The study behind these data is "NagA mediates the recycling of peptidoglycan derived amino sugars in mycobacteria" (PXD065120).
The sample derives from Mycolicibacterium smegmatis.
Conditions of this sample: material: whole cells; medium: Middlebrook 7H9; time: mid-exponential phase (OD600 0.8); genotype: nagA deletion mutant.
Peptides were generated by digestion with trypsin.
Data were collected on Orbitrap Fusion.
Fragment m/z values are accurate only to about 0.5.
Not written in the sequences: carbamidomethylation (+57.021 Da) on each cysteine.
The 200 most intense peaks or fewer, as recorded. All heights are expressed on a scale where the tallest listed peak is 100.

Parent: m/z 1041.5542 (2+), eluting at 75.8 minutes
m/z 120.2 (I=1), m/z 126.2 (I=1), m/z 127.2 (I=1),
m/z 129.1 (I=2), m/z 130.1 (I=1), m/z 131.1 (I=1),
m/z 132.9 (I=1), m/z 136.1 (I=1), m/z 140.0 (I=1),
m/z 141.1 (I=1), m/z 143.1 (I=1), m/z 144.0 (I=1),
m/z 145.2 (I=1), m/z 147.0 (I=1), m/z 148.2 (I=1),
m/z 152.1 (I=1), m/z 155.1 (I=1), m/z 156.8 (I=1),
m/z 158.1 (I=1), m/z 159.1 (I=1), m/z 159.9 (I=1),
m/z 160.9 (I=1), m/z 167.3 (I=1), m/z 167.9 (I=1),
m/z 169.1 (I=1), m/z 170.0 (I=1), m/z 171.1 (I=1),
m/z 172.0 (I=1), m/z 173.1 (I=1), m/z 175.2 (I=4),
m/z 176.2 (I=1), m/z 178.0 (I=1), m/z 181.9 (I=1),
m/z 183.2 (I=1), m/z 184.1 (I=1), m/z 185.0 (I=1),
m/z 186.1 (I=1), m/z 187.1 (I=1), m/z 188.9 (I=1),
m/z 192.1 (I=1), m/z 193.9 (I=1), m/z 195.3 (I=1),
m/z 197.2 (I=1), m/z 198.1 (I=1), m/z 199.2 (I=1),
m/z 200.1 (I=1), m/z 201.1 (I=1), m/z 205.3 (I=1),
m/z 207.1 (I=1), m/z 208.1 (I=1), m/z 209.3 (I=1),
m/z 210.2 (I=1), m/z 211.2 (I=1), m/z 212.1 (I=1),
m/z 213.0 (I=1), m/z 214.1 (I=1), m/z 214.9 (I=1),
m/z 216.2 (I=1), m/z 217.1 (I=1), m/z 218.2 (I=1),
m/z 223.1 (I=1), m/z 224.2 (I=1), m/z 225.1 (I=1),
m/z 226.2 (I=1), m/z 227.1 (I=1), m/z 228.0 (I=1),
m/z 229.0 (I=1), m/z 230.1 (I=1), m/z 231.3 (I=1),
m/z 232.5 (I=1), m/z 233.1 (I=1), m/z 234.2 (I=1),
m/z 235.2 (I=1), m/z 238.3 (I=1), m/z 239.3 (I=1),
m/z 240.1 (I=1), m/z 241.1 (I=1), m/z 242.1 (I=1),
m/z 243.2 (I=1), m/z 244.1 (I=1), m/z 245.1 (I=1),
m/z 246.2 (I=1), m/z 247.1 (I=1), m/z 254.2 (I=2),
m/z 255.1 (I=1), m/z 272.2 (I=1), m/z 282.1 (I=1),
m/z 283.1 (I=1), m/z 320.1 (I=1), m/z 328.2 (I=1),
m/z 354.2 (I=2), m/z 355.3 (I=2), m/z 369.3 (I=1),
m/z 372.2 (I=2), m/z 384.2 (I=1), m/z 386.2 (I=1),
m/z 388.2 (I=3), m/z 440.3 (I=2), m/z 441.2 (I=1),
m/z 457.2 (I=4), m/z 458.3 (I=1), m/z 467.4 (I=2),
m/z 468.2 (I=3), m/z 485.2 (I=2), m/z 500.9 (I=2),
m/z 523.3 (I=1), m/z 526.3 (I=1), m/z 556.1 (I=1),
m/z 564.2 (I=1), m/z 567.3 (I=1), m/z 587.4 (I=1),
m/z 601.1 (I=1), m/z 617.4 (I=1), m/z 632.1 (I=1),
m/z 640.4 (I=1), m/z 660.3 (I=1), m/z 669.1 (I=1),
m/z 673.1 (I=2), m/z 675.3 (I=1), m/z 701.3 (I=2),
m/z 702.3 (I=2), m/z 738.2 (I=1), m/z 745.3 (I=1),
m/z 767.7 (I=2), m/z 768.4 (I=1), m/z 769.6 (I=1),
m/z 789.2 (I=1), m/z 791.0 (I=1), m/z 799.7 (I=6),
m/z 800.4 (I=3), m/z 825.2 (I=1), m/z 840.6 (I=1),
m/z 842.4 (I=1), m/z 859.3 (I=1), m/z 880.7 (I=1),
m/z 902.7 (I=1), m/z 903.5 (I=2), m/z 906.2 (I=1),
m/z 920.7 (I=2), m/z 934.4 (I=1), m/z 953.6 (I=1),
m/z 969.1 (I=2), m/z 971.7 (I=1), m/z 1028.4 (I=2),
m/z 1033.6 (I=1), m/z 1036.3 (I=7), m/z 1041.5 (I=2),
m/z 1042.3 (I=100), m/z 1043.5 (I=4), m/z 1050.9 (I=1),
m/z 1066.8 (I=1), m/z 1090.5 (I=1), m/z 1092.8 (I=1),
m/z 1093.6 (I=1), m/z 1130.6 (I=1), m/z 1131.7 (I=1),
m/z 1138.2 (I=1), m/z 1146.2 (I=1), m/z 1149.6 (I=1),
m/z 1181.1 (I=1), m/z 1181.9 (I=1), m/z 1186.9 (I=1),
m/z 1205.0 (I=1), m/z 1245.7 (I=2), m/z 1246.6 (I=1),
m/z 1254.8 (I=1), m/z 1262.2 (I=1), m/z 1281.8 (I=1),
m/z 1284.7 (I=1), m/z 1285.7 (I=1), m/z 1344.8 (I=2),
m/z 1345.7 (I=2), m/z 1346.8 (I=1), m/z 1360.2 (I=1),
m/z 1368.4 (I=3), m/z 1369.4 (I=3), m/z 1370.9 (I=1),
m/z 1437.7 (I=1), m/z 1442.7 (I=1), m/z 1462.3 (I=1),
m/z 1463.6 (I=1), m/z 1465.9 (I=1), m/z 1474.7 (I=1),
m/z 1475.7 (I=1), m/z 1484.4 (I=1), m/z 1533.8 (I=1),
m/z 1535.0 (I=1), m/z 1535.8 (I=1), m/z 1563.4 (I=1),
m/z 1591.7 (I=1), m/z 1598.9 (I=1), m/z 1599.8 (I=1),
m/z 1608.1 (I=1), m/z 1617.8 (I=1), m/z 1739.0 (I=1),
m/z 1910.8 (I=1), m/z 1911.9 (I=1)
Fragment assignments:
799.7,y(16)^2+
175.2,y(1)
457.2,y(4)
372.2,b(5)
1344.8,y(13)
467.4,b(6)-H2O
1245.7,y(12)
354.2,b(5)-H2O
485.2,b(6)
254.2,y(2)-H2O
673.1,y(13)^2+
458.3,y(4) isotope
1130.6,y(11)
1246.6,y(12) isotope
768.4,y(7)
272.2,y(2)
1149.6,b(14)-H2O
158.1,y(1)-NH3
197.2,b(3)-NH3
143.1,b(2)
Possible sequences:
1) AAATGLPGVVDGGTM[+15.9949]VVIQGPR (firm, 98%)
PTMs: oxidation on M15 | Error: -0.0 ppm | Bonds covered: 10 of 21 | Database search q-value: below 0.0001 | From protein: S-methyl-5'-thioadenosine phosphorylase (mtnP, A0QR54) | Residues: 134-155